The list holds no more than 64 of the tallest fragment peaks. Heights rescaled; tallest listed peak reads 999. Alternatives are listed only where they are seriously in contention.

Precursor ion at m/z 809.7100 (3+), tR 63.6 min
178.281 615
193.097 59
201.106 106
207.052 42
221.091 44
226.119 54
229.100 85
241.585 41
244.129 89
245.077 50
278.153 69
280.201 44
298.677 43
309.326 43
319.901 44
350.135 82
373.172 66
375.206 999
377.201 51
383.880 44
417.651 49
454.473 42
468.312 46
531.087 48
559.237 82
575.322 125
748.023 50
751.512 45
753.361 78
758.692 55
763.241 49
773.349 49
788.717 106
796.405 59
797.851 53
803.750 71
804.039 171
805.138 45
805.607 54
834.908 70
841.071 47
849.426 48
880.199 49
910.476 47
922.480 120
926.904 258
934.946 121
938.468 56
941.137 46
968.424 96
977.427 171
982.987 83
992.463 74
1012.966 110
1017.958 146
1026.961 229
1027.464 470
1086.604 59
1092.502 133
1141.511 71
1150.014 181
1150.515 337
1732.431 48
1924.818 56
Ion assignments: 278.153 y2 +MK | 375.206 y3 +P | 575.322 y5 +TV | 834.908 y15++ | 934.946 y17++ +EA | 992.463 y18++ +D | 1092.502 y20++ +EA | 1150.014 y21++ +D | 244.129 b2 +KD | 373.172 b3 +E | 559.237 b5 +AD | 926.904 b17++ | 977.427 b18++ +T | 1026.961 b19++ +V | 226.119 b2-H2O | 968.424 b18-H2O++ | 1017.958 b19-H2O++ | 804.039 p-NH3+++ | 201.106 internal PM-CO | 229.100 internal PM | 245.077 internal DE | 1027.464 b19++ isotope | 1150.515 y21++ isotope
Ranking:
  KDEADEAATSAMRDVFDTVPMK - highly likely
Monoisotopic mass: 2426.1094 Da; Precursor error: -0.5 ppm; Share of listed intensity explained: 59%; Taxon: Bacillus subtilis; Precursor neutral mass: 2426.108 Da

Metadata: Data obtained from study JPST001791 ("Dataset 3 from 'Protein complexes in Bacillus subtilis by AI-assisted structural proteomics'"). Organism: Bacillus subtilis subsp. subtilis str. 168. Sample details: strain: 168; material: cells, soluble proteome; treatment: in-cell crosslinking with DSSO; extract: crosslinked peptides enriched by cation exchange and size exclusion chromatography. Peptides were produced with trypsin as the protease. The peptides were measured on Orbitrap Fusion Lumos.